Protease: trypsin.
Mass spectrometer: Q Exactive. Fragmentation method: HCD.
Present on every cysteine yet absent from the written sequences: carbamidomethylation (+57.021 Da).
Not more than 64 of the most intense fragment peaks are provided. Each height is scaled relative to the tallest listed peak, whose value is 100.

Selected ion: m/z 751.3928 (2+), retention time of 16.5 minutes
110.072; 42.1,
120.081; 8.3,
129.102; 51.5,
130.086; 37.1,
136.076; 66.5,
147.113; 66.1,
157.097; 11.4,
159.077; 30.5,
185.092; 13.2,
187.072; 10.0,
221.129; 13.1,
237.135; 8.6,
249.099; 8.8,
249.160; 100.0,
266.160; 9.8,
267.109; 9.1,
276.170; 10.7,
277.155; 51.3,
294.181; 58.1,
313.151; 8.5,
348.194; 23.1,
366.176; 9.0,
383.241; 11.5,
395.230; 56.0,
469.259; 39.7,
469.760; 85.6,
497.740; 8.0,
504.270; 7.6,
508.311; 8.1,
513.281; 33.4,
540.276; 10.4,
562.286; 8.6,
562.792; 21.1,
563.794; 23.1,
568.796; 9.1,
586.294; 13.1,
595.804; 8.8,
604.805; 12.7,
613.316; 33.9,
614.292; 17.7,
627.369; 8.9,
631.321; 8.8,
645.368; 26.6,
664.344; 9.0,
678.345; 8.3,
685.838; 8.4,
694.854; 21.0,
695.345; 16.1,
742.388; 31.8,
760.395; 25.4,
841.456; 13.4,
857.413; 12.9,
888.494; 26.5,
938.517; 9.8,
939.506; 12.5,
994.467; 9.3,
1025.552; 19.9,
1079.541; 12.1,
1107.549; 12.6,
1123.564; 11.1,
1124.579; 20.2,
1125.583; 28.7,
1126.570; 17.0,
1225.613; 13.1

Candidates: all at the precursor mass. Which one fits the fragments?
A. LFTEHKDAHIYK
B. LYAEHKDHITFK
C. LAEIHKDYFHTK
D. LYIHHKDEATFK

It's B: LYAEHKDHITFK. Number of matched b and y ions: 5 for A, 22 for B, 4 for C and 11 for D.

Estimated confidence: 99%
Explained peaks: 110.072 (immonium H) | 120.081 (immonium F) | 129.102 (y1-H2O) | 130.086 (y1-NH3) | 136.076 (immonium Y) | 147.113 (y1) | 249.099 (int(EH-H2O)) | 249.160 (a2) | 266.160 (int(HK)) | 267.109 (int(EH)) | 276.170 (y2-H2O) | 277.155 (b2) | 294.181 (y2) | 348.194 (b3) | 366.176 (int(DHI)) | 395.230 (y3) | 497.740 (b8^2) | 504.270 (y8-H2O^2) | 508.311 (y4) | 513.281 (y8^2) | 568.796 (y9-H2O^2) | 586.294 (a5) | 595.804 (b10-H2O^2) | 604.805 (b10^2) | 613.316 (y10^2) | 614.292 (b5) | 627.369 (y5-H2O) | 645.368 (y5) | 678.345 (b11^2) | 685.838 (y11-H2O^2) | 694.854 (y11^2) | 742.388 (b6) | 760.395 (y6) | 857.413 (b7) | 888.494 (y7) | 994.467 (b8) | 1025.552 (y8) | 1107.549 (b9) | 1225.613 (y10)